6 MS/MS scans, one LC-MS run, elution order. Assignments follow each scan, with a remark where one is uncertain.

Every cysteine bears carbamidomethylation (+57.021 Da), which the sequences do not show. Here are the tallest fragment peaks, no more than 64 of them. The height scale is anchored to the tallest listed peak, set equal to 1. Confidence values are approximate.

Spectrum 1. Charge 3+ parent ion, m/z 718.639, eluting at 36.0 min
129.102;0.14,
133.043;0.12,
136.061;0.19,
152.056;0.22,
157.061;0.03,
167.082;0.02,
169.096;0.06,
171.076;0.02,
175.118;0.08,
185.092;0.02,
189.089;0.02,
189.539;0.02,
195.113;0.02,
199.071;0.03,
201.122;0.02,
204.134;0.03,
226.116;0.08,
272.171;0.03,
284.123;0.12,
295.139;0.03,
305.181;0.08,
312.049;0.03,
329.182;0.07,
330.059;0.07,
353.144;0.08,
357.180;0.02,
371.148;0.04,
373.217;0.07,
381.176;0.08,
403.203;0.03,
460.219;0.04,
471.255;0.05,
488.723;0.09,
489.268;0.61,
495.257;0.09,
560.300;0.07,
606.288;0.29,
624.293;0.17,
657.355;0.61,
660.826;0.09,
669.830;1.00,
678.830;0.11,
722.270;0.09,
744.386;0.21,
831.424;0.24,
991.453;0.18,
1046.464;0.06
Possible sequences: {"ESIS(ph)PQPADSACSSPAPSTGK": "75%", "ES(ph)ISPQPADSACSSPAPSTGK": "15%"}
Neutral mass: 2152.895 Da
Fragment ions, taking the likeliest candidate: 489.268 (y5), 657.355 (y7), 831.424 (y9), 744.386 (y8), 991.453 (y10), 624.293 (b6-H3PO4), 129.102 (y1-H2O), 133.043 (C(cam) immonium), 284.123 (internal PAD), 722.270 (b6), 226.116 (internal PQ), 305.181 (y3), 329.182 (y7++), 560.300 (y6), 169.096 (internal PA), 471.255 (y5-H2O), 199.071 (b2-H2O), 204.134 (y2), 201.122 (internal SI), 185.092 (internal SP), 167.082 (internal SP-H2O), 189.089 (a2)

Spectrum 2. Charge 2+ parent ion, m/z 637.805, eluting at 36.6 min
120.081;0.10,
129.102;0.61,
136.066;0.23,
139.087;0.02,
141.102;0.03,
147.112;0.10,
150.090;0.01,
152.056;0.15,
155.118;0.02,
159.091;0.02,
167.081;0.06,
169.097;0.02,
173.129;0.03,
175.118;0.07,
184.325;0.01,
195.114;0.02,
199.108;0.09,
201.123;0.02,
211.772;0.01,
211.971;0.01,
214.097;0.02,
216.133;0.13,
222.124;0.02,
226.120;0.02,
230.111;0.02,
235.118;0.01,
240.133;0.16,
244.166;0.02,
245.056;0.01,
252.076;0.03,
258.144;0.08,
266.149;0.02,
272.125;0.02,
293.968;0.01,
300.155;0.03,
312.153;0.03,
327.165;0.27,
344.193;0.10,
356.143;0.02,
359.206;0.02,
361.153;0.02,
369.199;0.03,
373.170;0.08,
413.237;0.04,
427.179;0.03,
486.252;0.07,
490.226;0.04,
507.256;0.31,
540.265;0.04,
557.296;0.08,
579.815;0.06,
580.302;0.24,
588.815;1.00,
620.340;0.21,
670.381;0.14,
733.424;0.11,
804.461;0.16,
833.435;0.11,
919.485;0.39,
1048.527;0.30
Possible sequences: {"KEDALLYQS(ph)K": "99%"}
Monoisotopic mass: 1273.5955 Da; Backbone bonds with an ion: 6 of 9; Neutral mass: 1273.595 Da; Residues the ladder does not order: K1-E2, A4-L5, Q8-S9
Fragment ions: 588.815 (p-H3PO4++), 129.102 (y1-H2O), 919.485 (y8-H3PO4), 507.256 (y4-H3PO4), 1048.527 (y9-H3PO4), 620.340 (y5-H3PO4), 240.133 (b2-H2O), 804.461 (y7-H3PO4), 670.381 (b6), 216.133 (y2-H3PO4), 733.424 (y6-H3PO4), 833.435 (b7), 147.112 (y1), 344.193 (y3-H3PO4), 258.144 (b2), 373.170 (b3), 557.296 (b5), 413.237 (internal DALL), 540.265 (b5-NH3), 300.155 (internal DAL), 427.179 (b4-NH3), 356.143 (b3-NH3)

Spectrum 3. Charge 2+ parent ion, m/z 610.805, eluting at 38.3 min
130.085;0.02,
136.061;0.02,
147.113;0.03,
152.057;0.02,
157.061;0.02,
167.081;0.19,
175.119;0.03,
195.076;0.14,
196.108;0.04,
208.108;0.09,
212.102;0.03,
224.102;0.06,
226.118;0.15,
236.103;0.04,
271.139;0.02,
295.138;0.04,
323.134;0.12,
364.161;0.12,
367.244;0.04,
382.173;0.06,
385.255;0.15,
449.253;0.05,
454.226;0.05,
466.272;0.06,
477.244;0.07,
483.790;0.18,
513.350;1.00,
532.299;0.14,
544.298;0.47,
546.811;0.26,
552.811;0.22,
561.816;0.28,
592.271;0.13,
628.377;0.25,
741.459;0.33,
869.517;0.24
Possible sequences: {"SS(ph)PQLDPLRK": "55%", "S(ph)SPQLDPLRK": "40%"}
Neutral mass: 1219.595 Da
Fragment ions, taking the likeliest candidate: 513.350 (y4), 741.459 (y6), 561.816 (p-H3PO4++), 628.377 (y5), 869.517 (y7), 483.790 (y8++), 226.118 (internal PQ), 382.173 (b4-H3PO4), 454.226 (internal PQLD), 367.244 (internal PLR), 147.113 (y1), 157.061 (b2-H3PO4), 130.085 (y1-NH3)

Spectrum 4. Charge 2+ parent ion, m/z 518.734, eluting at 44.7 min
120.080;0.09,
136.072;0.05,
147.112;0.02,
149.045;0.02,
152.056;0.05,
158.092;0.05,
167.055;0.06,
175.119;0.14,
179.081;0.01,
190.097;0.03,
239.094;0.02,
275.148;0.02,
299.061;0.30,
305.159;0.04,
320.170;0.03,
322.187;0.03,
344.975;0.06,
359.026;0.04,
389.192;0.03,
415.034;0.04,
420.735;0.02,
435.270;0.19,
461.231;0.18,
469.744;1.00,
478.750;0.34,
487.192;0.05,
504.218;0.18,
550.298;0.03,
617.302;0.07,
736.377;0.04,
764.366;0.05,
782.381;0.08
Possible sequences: {"RYS(ph)DIFR": "99%"}
Monoisotopic mass: 1035.4539 Da; Backbone bonds with an ion: 5 of 6; Neutral mass: 1035.453 Da; Residues the ladder does not order: R1-Y2
Fragment ions: 469.744 (p-H3PO4++), 435.270 (y3), 504.218 (b4-H3PO4), 175.119 (y1), 120.080 (F immonium), 782.381 (y6-H3PO4), 617.302 (b5-H3PO4), 158.092 (y1-NH3), 764.366 (b6-H3PO4), 305.159 (y2-NH3), 320.170 (b2), 389.192 (b3-H3PO4), 550.298 (y4), 322.187 (y2)

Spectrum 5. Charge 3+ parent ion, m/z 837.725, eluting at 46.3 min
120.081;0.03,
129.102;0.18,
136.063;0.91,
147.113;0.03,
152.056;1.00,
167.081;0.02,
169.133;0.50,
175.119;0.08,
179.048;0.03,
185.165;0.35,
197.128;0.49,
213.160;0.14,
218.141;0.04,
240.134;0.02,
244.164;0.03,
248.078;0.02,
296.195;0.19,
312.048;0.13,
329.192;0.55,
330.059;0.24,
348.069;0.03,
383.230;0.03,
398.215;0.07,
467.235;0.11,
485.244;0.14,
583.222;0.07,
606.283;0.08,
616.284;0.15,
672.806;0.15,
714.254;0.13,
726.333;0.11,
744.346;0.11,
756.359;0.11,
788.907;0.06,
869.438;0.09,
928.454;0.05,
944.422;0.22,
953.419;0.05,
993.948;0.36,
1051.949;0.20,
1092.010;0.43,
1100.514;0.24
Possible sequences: {"IVPVVSQSECKEEALQMSS(ph)PGR": "90%"}
Monoisotopic mass: 2510.1546 Da; Backbone bonds with an ion: 5 of 21; Neutral mass: 2510.153 Da; Residues the ladder does not order: I1-V2, P3-V4, V5-M17, S18-S19, P20-G21
Fragment ions: 329.192 (y3), 185.165 (a2), 1051.949 (y18++), 296.195 (internal VPV), 616.284 (y6-H3PO4), 213.160 (b2), 485.244 (y5-H3PO4), 744.346 (y7-H3PO4), 175.119 (y1), 398.215 (y4-H3PO4), 583.222 (y5), 953.419 (y17-H3PO4++), 383.230 (internal PVVS)

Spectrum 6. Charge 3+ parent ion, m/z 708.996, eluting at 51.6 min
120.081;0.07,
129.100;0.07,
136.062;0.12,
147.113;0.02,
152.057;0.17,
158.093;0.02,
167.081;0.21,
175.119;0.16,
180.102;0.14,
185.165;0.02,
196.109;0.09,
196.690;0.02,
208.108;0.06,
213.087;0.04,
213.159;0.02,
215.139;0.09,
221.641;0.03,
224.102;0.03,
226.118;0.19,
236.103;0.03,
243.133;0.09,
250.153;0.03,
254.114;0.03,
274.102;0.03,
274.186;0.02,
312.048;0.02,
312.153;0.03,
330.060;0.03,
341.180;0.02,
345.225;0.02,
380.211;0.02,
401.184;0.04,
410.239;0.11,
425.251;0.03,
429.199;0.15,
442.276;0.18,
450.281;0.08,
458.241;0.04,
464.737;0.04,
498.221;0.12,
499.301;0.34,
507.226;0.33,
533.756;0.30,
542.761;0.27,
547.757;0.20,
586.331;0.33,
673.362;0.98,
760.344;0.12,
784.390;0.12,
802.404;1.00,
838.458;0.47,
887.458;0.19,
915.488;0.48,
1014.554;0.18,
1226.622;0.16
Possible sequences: {"SS(ph)PPLRT(ph)PDVLESSGPAVR": "75%", "S(ph)SPPLRT(ph)PDVLESSGPAVR": "25%"}
Neutral mass: 2123.966 Da
Fragment ions, taking the likeliest candidate: 802.404 (y8), 673.362 (y7), 915.488 (y9), 838.458 (y16-H3PO4++), 499.301 (y5), 507.226 (b9-H3PO4++), 586.331 (y6), 226.118 (internal GPA), 887.458 (y16++), 442.276 (y4), 1014.554 (y10), 1226.622 (y12), 175.119 (y1), 784.390 (y8-H2O), 215.139 (internal LE-CO), 243.133 (internal LE), 401.184 (b7-H3PO4++), 458.241 (y9++), 213.087 (internal PD), 250.153 (y5++), 254.114 (b3-H3PO4), 312.153 (internal PDV), 221.641 (y4++), 425.251 (y4-NH3), 185.165 (internal VL-CO), 345.225 (y3), 213.159 (internal VL), 158.093 (y1-NH3), 274.186 (y2)

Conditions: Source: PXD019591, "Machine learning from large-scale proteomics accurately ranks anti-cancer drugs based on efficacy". Sample from Homo sapiens. Sample conditions: material: cancer cell line. For digestion, trypsin was used. The instrument in this experiment was Q Exactive Plus.